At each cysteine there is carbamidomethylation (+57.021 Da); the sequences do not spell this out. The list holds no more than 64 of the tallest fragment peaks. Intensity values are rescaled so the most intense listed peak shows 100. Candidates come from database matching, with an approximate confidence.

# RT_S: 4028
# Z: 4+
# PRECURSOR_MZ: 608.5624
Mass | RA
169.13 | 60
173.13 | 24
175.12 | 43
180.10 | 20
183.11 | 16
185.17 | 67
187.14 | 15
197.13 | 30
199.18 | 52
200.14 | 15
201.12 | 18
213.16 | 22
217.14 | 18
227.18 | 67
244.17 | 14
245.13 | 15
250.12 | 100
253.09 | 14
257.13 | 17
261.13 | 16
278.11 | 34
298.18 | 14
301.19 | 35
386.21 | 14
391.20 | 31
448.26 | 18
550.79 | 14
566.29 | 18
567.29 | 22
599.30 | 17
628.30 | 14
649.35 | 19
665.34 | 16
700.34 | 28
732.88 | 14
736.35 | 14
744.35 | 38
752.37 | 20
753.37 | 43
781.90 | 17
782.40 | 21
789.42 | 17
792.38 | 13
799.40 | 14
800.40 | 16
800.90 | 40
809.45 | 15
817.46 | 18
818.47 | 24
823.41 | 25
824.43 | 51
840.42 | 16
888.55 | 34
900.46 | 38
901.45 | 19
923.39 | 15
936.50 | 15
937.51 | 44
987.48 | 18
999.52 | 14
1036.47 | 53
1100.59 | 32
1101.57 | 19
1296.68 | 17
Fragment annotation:
ion	m/z
a2	185.17
b2	213.16
internal-AQG	257.13
internal-PVT	298.18
y3	301.19
y7-H2O++	391.20
y4	448.26
y10++	550.79
b6	665.34
y6	700.34
b7	736.35
y7-NH3	782.40
y7	799.40
y8	900.46
y9	999.52
b10	1036.47
y10	1100.59
y12	1296.68
Putative peptide: VLEAHDAQGDVPVTVTVHDFPGK
How sure: confident, 99%
Molecular formula: C108H167N29O35 | Error: +1.0 ppm | Explained intensity: 28% | Protein: Complement C3 (C3, P01024) | Position in protein: 43-65 | Protein's organism: Homo sapiens | Measured neutral mass: 2430.220 Da | Specificity: one end was not made by the enzyme

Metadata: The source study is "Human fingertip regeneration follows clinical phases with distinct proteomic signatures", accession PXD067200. The sample derives from Homo sapiens. Digestion protease: trypsin. The instrument was Q Exactive HF.